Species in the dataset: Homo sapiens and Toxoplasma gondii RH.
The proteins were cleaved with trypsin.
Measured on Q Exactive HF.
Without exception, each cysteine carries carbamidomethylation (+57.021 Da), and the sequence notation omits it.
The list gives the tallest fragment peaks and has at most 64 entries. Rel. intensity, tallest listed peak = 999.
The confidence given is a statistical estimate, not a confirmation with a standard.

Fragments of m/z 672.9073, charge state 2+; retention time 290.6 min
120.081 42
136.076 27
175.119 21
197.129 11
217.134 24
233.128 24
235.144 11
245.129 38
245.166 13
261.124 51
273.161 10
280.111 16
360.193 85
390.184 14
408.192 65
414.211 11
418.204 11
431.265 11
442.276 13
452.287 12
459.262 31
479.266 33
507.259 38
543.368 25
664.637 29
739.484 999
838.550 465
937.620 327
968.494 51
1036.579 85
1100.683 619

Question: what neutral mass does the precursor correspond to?
First m/z − 1.00728, then × 2: 1343.800 Da.

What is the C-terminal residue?
Arginine, i.e. R.

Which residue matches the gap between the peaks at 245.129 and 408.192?
gap=163.063; residue=tyrosine (Y); residue mass=163.063

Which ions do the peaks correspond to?
175.119 [y1 +R] | 543.368 [y5] | 739.484 [y7 +PV] | 838.550 [y8 +V] | 937.620 [y9 +V] | 1100.683 [y10 +Y] | 245.129 [b2 +FP] | 408.192 [b3 +Y] | 507.259 [b4 +V] | 390.184 [b3-H2O] | 217.134 [a2] | 479.266 [a4] | 197.129 [internal-VP] | 233.128 [internal-PY-CO] | 261.124 [internal-PY] | 360.193 [internal-PYV] | 452.287 [internal-PVLAA] | 459.262 [internal-PYVV] | 120.081 [immonium F] | 136.076 [immonium Y]

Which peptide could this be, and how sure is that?
* FPYVVPVLAALR (confidence 99%)

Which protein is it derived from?
Serine/threonine-protein kinase WNG2 (ROP34, A0A7J6K7I9, Toxoplasma gondii), residues 214 to 225.